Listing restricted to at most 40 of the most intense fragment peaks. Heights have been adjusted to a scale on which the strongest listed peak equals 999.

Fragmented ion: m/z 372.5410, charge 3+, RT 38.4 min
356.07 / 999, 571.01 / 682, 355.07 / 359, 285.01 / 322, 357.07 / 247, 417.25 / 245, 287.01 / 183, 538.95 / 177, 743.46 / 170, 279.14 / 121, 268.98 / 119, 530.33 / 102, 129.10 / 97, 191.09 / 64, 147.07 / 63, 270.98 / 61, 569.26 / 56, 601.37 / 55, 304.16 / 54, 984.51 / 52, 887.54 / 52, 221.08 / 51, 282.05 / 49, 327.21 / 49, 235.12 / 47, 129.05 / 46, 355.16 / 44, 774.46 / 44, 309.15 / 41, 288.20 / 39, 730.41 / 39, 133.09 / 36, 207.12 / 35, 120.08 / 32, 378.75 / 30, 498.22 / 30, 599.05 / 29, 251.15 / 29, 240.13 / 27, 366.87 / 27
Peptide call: QEKEAIERL
Confidence: 0.90
Modified residues: none
Calculated monoisotopic mass: 1114.5982 Da
Precursor mass error: +2.6 ppm
Intensity explained: 12%
Cleavages seen: 6 of 8
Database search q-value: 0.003
Observed mass: 1114.601 Da
Stretches of unproven order: Q1-K3
Ion assignments: y3 (417.25) | y4 (530.33) | b5-NH3 (569.26) | y5 (601.37) | b8 (984.51) | y2 (288.20) | y6 (730.41) | b4-NH3 (498.22)

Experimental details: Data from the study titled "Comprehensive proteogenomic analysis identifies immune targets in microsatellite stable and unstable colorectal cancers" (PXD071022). Material from Homo sapiens was analysed. The sample: material: primary tumor tissue (colon); clinical group: colorectal adenocarcinoma; extract: HLA class I peptides (W6/32 immunoprecipitation). Measurement was carried out with no protease digestion. Measurements were performed with Orbitrap Ascend as the instrument.